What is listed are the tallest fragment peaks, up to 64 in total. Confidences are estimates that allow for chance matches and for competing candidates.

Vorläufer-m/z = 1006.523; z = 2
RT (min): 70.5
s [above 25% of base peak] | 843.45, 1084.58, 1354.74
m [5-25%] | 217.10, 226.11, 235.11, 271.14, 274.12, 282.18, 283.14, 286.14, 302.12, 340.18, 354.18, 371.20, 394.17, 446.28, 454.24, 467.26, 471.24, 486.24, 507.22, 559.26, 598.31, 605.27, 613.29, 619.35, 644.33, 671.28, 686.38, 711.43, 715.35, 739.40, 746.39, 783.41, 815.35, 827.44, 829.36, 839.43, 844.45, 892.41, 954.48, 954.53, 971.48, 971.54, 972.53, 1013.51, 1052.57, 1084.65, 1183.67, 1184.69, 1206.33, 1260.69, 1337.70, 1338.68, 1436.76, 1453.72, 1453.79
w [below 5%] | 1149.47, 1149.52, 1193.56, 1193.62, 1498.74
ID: LGDIC[Carbamidomethyl]VGNVLQPGAGALMAR (prob. 0.90)
Modifications: carbamidomethylation on C5; Elemental formula: C85H146N26O26S2; Calculated monoisotopic mass: 2011.0343 Da; Intensity explained: 50%; Bonds covered: 8 of 19; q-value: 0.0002; Observed mass: 2011.031 Da
Assigned peaks: 746.39 (y8); 843.45 (y9 +P); 1084.58 (y11 +LQ); 1183.67 (y12 +V); 1354.74 (y14 +GN); 1453.79 (y15 +V); 286.14 (b3 +LGD); 559.26 (b5 +IC[Carbamidomethyl]); 715.35 (b7 +VG); 954.48 (y10-NH3); 1337.70 (y14-NH3); 1436.76 (y15-NH3); 271.14 (int(VGN)); 274.12 (int(IC[Carbamidomethyl])); 283.14 (int(QPG)); 354.18 (int(QPGA)); 467.26 (int(PGAGAL))

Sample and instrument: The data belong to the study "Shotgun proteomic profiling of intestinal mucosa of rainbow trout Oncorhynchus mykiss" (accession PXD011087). The biological material was derived from Oncorhynchus mykiss. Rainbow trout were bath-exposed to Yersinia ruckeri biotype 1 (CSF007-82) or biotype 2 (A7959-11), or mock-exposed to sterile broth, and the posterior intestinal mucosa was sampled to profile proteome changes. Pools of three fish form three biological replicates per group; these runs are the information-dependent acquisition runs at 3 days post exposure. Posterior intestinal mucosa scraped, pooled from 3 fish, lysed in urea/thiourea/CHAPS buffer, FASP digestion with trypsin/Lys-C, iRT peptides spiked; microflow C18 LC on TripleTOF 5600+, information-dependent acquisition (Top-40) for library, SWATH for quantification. Recorded for this sample: material: posterior intestinal mucosa; treatment: Yersinia ruckeri biotype 1 (CSF007-82) bath exposure; time: 3 days post exposure; extract: FASP tryptic digest. Cleavage enzyme: trypsin. Which instrument? TripleTOF 5600.